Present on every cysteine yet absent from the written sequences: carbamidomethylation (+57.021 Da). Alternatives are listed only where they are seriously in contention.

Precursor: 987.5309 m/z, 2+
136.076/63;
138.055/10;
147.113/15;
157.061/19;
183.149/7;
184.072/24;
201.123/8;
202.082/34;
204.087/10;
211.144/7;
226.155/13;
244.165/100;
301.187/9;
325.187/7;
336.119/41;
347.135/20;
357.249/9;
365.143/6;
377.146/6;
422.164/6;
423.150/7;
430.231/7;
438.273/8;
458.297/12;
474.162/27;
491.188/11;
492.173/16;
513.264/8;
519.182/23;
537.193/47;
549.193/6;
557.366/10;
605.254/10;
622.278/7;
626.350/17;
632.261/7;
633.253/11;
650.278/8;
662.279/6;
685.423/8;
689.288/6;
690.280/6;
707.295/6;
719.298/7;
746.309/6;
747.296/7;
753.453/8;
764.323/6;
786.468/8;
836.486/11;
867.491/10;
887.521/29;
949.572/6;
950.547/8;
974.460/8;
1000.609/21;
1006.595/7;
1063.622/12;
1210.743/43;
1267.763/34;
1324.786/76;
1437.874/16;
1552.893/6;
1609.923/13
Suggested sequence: none found
Neutral mass: 1973.047 Da

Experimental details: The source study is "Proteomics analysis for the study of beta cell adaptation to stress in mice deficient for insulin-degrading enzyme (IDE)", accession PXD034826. Material from Mus musculus was analysed. The sample: strain: NOD; material: pancreatic islets. Proteolytic enzyme: trypsin. The instrument in this experiment was timsTOF. Fragment m/z values are singly charged equivalents where a charge could be assigned, and as recorded otherwise.